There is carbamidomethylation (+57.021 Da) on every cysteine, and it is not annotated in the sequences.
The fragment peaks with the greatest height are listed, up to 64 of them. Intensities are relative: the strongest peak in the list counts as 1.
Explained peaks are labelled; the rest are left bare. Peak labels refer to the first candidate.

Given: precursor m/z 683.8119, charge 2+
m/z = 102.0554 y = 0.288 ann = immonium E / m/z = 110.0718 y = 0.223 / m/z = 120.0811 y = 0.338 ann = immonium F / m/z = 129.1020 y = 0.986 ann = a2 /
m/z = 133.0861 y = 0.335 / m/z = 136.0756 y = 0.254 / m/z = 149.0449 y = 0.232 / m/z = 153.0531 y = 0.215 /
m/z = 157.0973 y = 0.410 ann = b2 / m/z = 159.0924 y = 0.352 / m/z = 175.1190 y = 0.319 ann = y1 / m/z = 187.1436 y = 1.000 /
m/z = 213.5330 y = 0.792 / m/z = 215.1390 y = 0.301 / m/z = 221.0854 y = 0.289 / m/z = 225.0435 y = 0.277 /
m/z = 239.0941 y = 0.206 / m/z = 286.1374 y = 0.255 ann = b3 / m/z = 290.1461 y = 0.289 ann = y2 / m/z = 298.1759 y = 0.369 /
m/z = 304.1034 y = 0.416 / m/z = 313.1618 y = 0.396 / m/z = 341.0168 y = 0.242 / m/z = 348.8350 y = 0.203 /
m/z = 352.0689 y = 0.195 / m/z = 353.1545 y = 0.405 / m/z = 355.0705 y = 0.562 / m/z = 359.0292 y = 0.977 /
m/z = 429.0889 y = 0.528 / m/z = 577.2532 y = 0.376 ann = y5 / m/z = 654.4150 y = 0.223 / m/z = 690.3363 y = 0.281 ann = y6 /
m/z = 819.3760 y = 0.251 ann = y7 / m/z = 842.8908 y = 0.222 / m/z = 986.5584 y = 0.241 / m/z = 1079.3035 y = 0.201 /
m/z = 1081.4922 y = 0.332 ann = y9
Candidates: {"GVEFDEITADDR": 0.99}
Mods: none; Error: +3.2 ppm; Share of listed intensity explained: 30%; Peptide ends: one end was not made by the enzyme; Residues whose order the peaks leave open: G1-V2, F4-D5, T8-D10

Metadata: The sample is from Mus musculus. The sample: strain: 3T3-L1; material: differentiating adipocyte cells; extract: acetyl-lysine peptide immunoaffinity enrichment. Protease for the digest: trypsin. Tandem mass spectra were obtained on Q Exactive HF.